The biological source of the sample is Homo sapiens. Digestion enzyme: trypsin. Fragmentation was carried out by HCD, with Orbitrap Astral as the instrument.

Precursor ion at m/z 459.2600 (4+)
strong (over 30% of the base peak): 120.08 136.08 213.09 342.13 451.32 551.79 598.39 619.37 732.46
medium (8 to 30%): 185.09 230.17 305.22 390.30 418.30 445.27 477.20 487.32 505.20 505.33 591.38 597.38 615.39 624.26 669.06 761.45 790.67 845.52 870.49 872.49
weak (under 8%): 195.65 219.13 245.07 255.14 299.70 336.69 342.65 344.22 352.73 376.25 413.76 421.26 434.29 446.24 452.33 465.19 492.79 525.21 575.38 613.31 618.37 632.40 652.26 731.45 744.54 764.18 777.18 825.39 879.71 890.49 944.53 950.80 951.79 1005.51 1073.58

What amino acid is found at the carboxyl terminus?
That is lysine (K).

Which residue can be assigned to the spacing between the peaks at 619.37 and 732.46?
The residue matching the gap of 113.09 is leucine or isoleucine (L/I), residue mass 113.08.

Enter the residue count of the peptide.
The peptide is 10 residues long.

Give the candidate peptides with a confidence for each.
[TMTpro]-ISNIPDEYFK[TMTpro] (near certain, 99%)

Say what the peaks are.
120.08: imm. F
451.32: y1
619.37: b3
342.13: internal-PDE
213.09: internal-PD
732.46: b4
551.79: y6++
598.39: y2
136.08: imm. Y
761.45: y3
505.33: b2
487.32: b2-H2O
185.09: internal-PD-CO
418.30: b1
390.30: a1
305.22: tag ion
872.49: y4-H2O
591.38: a3
1073.58: b7
1005.51: y5
299.70: y2++
245.07: internal-DE
890.49: y4
944.53: b6
434.29: y1-NH3
652.26: internal-PDEYF

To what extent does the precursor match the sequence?
Computed m/z 459.2615, giving -3.3 ppm error.

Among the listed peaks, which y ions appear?
y1, y2, y3, y4, y5 and y6.